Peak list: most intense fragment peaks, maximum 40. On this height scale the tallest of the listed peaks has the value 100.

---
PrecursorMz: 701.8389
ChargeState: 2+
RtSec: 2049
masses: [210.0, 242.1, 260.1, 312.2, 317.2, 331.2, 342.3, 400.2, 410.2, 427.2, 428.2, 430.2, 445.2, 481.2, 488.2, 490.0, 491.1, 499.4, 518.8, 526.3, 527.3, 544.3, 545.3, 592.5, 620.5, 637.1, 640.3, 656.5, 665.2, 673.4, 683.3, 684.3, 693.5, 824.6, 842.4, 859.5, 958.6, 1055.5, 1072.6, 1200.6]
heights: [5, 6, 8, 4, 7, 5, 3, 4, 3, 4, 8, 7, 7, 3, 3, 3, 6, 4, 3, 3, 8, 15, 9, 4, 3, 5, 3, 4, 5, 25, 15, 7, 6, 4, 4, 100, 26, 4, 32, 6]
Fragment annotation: 317.2 -> y_3; 545.3 -> y_5; 673.4 -> y_6; 859.5 -> y_7; 958.6 -> y_8; 1072.6 -> y_9; 260.1 -> b_3; 331.2 -> b_4; 445.2 -> b_5; 544.3 -> b_6; 842.4 -> y_7-NH3; 1055.5 -> y_9-NH3; 242.1 -> b_3-H2O; 427.2 -> b_5-H2O; 428.2 -> b_5-NH3; 526.3 -> b_6-H2O
Proposed sequence: DSGANVWQDIAAR
Reliability: high
Cleavages seen: 7 of 12
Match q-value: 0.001
Measured neutral mass: 1401.663 Da
Residues the ladder does not order: D1-G3, D9-I10, A11-R13

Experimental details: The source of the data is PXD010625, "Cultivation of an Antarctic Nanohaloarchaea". Digested with trypsin. Instrument of acquisition: Orbitrap Fusion Lumos. Fragment m/z values are accurate only to about 0.5.